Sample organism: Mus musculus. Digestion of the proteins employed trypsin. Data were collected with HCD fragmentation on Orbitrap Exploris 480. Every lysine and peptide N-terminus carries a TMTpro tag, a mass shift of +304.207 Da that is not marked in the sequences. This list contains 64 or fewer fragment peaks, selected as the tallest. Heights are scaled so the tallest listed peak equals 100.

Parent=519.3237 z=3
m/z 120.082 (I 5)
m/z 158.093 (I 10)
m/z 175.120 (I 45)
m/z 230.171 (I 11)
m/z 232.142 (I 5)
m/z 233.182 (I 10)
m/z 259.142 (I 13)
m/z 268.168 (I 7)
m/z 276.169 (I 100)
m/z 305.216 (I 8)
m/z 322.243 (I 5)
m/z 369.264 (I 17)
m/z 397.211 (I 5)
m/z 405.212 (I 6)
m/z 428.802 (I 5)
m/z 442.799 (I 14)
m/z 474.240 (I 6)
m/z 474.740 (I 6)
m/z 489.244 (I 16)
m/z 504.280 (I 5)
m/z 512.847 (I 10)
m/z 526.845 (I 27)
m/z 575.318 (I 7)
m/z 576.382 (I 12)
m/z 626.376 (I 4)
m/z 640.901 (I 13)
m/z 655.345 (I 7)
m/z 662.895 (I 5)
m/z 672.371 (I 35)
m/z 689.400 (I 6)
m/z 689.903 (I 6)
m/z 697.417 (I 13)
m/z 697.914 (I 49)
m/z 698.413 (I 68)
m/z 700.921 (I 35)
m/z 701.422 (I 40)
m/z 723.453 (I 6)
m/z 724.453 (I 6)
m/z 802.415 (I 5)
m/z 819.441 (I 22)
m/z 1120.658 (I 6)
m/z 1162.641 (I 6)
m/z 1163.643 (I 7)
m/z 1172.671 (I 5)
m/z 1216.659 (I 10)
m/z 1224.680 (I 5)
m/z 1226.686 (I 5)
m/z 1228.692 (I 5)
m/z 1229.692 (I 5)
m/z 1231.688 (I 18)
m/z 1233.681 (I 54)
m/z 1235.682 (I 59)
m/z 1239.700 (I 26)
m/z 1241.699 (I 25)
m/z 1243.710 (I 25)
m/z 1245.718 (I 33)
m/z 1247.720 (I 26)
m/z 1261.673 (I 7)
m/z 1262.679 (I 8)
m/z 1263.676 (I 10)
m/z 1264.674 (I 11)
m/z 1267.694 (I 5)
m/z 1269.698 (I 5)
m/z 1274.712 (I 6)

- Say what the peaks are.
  [(120.082, "imm(F)"), (158.093, "y1-NH3"), (175.120, "y1"), (259.142, "y2-NH3"), (268.168, "int PAV"), (276.169, "y2"), (305.216, "cleaved tag"), (369.264, "b1²⁺"), (397.211, "int PAVE"), (405.212, "y3"), (442.799, "b2²⁺"), (504.280, "y4"), (526.845, "b4²⁺"), (575.318, "y5"), (576.382, "b5²⁺"), (640.901, "b6²⁺"), (655.345, "y6-NH3"), (672.371, "y6"), (802.415, "y7-NH3"), (819.441, "y7")]

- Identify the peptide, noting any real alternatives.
  KFPAVETR
P(correct): 0.99